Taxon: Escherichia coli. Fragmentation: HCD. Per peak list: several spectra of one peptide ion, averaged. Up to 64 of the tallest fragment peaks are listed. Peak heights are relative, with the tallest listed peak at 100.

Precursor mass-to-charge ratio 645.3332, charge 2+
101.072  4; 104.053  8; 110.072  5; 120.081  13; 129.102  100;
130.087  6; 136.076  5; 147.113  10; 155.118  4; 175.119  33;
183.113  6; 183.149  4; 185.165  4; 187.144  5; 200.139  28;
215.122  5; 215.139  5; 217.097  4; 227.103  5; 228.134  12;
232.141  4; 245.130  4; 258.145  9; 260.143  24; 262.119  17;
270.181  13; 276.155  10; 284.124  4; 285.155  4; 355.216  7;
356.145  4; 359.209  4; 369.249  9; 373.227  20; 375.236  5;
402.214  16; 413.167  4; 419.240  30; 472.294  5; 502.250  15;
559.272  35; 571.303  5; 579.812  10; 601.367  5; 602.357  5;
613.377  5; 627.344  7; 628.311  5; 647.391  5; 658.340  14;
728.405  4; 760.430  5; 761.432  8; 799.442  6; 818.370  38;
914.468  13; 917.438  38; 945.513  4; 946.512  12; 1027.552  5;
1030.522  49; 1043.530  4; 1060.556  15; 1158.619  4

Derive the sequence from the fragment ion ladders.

With m/z 645.3332 and charge 2+, the precursor has a neutral mass of 1288.652 Da.

y ladder (C-terminus first), start = water + proton (19.018):
y1 147.113: +128.095 = K
y2 276.155: +129.042 = E
y4 502.250: +226.095 = a gap that fits E + P (order open)
y5 559.272: +57.022 = G
y6 658.340: +99.068 = V
y? 818.370: +160.030 = a gap that fits C + G (order open)
y? 917.438: +99.068 = V
y? 1030.522: +113.084 = L/I
y? 1158.619: +128.097 = K
Delta mass, final y ion to intact peptide (MH+): 131.04 = M

Series: b; read from: N-terminus; start: a proton (1.007):
b2 260.143: +259.136 = a gap that fits K + M (order open)
b3 373.227: +113.084 = L/I
b4 472.294: +99.067 = V

What the steps support is MKLV[160.030]VG[226.095]EK; they leave the rest open. L stands for leucine or isoleucine, which have the same mass.

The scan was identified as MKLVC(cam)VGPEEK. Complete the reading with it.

Gap 160.030 -> C(cam) (160.031)
Gap 226.095 -> PE (226.095)
The whole peptide comes to 1288.652 Da, against 1288.652 measured.

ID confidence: secure, 99%
Fragment ions: {"Imm-M": 104.05, "y1-H2O+": 129.10, "y1-NH3+": 130.09, "y1+": 147.11, "int(PE)": 227.10, "y2-H2O+": 258.15, "b2+": 260.14, "y2+": 276.16, "int(GPE)": 284.12, "b3-H2O+": 355.22, "int(PEE)": 356.15, "b3+": 373.23, "int(GPEE)": 413.17, "b4+": 472.29, "y4+": 502.25, "y5+": 559.27, "y10-NH3++": 571.30, "y10++": 579.81, "y6+": 658.34, "y7+": 818.37, "y8+": 917.44, "y9+": 1030.52, "y10+": 1158.62}